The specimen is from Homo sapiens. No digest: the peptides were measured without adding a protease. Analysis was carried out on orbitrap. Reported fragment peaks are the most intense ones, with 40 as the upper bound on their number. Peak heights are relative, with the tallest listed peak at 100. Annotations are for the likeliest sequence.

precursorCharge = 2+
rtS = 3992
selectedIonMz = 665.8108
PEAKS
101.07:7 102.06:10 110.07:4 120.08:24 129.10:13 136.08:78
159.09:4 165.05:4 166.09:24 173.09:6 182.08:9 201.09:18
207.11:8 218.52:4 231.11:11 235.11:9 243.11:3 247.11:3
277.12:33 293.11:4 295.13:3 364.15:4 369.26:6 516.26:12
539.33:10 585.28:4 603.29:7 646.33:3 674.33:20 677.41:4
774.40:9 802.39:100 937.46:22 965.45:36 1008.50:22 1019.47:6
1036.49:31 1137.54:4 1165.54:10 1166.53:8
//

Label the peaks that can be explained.
101.07 -> Q immonium, 102.06 -> E immonium, 120.08 -> F immonium, 136.08 -> Y immonium, 166.09 -> y1, 173.09 -> int(AE-CO), 201.09 -> int(AE), 207.11 -> int(YA-CO), 235.11 -> int(YA), 277.12 -> y2-H2O, 295.13 -> y2, 364.15 -> int(YAE), 516.26 -> b4, 585.28 -> b5-H2O, 603.29 -> b5, 646.33 -> a6, 674.33 -> b6, 774.40 -> a7, 802.39 -> b7, 937.46 -> a8, 965.45 -> b8, 1008.50 -> a9, 1019.47 -> b9-NH3, 1036.49 -> b9, 1137.54 -> a10, 1165.54 -> b10

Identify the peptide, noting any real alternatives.
RIMDSAQYAEF [very strong, 99%]

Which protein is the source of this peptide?
Transcription initiation protein SPT3 homolog (SUPT3H, O75486), residues 175 to 185.

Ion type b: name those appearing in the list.
b4, b5, b6, b7, b8, b9 and b10.

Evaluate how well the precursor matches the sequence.
That is an error of +3.5 ppm, since the calculated m/z is 665.8084.

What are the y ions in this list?
y1 and y2.